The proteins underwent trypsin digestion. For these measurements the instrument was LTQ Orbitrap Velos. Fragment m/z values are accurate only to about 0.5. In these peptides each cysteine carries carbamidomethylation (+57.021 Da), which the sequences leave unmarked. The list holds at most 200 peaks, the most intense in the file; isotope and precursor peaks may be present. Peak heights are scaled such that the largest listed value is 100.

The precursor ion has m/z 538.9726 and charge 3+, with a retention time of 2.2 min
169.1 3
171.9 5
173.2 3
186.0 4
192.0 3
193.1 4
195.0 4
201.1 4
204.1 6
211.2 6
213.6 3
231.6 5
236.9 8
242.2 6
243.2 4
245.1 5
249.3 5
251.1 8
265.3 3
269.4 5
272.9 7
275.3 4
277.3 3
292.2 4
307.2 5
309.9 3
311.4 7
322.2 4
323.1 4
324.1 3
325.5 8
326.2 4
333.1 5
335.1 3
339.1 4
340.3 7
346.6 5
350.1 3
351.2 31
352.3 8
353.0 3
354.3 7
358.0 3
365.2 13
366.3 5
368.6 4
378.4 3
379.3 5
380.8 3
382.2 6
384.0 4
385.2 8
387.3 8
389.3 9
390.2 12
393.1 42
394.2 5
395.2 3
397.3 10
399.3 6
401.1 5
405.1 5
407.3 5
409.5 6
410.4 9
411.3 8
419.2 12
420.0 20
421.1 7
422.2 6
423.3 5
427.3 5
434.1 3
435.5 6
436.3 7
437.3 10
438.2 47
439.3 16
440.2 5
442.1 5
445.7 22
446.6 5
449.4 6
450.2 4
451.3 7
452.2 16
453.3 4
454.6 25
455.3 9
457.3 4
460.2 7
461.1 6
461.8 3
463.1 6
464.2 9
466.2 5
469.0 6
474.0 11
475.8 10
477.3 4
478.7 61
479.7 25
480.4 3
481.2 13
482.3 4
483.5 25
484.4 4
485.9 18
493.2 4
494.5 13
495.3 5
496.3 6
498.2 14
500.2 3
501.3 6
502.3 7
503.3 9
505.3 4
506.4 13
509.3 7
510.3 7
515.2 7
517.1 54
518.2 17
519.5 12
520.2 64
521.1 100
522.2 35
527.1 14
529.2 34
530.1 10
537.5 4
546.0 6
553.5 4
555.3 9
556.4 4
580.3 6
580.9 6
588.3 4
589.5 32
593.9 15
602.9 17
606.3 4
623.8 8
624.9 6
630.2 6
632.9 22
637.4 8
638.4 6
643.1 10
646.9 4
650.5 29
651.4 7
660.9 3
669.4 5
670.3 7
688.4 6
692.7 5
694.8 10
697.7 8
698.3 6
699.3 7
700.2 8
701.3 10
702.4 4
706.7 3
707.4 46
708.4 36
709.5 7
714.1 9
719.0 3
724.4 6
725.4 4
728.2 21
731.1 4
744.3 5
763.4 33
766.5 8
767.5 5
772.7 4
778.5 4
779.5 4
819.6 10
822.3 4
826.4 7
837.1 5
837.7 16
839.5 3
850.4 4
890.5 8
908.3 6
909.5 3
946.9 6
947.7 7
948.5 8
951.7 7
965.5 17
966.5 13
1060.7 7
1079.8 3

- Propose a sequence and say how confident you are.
  EPAILAEIAGIVSFGK 0.99

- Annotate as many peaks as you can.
  204.1: y2 | 351.2: y3 | 352.3: y3 13C | 390.2: y8(2+) | 410.4: b8-H2O(2+) | 419.2: b8(2+) | 438.2: y4 | 439.3: y4 13C | 483.5: b10(2+) | 506.4: b5-H2O | 520.2: y5-NH3 | 589.5: b12(2+) | 602.9: y12(2+) | 632.9: b13(2+) | 650.5: y6 or y13-H2O(2+) | 694.8: y14(2+) | 707.4: y7 | 724.4: b7 | 778.5: y8 | 890.5: b9-H2O | 965.5: b10 | 966.5: b10 13C